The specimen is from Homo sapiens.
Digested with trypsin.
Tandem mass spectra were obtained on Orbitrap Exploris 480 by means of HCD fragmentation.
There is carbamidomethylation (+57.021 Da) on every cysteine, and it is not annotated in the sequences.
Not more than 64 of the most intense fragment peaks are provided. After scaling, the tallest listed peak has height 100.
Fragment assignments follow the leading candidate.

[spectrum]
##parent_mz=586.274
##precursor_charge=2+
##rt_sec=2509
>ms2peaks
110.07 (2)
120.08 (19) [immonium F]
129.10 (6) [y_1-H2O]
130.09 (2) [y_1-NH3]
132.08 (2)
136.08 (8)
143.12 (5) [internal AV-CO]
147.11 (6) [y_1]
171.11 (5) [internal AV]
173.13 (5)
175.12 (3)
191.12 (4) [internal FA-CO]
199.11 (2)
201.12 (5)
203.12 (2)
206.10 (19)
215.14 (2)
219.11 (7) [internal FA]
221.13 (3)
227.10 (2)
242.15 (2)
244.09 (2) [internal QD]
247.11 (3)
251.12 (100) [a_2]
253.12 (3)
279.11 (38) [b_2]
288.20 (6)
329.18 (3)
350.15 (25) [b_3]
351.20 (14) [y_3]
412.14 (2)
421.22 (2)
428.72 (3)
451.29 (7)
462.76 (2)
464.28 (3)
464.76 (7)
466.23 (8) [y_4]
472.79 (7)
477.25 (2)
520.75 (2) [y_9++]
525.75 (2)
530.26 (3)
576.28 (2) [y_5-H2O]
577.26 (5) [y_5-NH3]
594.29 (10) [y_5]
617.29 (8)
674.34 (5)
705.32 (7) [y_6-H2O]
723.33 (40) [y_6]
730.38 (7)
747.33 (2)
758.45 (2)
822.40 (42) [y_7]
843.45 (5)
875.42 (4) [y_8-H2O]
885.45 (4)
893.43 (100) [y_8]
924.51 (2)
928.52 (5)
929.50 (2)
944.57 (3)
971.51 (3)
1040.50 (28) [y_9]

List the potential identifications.
MFAVEQDGFK
Probability correct: 99%